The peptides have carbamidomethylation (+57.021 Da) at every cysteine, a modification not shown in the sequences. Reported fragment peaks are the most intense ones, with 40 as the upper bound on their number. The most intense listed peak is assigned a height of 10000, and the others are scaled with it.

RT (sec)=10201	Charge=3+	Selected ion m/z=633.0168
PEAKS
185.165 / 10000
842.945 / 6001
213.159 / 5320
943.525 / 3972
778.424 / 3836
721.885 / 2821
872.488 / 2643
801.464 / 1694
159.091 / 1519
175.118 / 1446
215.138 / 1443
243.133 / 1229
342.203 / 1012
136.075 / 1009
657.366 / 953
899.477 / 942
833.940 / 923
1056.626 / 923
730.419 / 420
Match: VLELEEQLAAAKDQALR
Conf.: 99%
Modifications: none; Formula: C82H141N23O28; Theoretical neutral mass: 1896.0316 Da; Backbone bonds with an ion: 11 of 16; Source protein: Protein GrpE (grpE, Q88DU1); Residues: 26-42; Taxon: Pseudomonas putida; Order not fixed by the main ion series: E6-Q7, K12-L16
Fragment ions:
y1: 175.118
y6: 730.419
y7: 801.464
y8: 872.488
y9: 943.525
y10: 1056.626
y12 2+: 657.366
y13 2+: 721.885
y14 2+: 778.424
y15 2+: 842.945
y16 2+: 899.477
b2: 213.159
b3: 342.203
y15-H2O 2+: 833.940
a2: 185.165
LE-CO internal: 215.138
LE internal: 243.133

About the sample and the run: The origin of the sample is Pseudomonas putida KT2440. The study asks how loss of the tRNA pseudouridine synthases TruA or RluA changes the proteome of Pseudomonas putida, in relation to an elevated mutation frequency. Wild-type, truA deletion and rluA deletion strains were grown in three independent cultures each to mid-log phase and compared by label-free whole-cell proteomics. Experimental condition: strain: PaW85 (KT2440 isogenic); material: whole cells; genotype: rluA deletion; medium: M9 glucose + casamino acids; time: mid-log phase. The digestion used trypsin. Recorded on LTQ Orbitrap XL.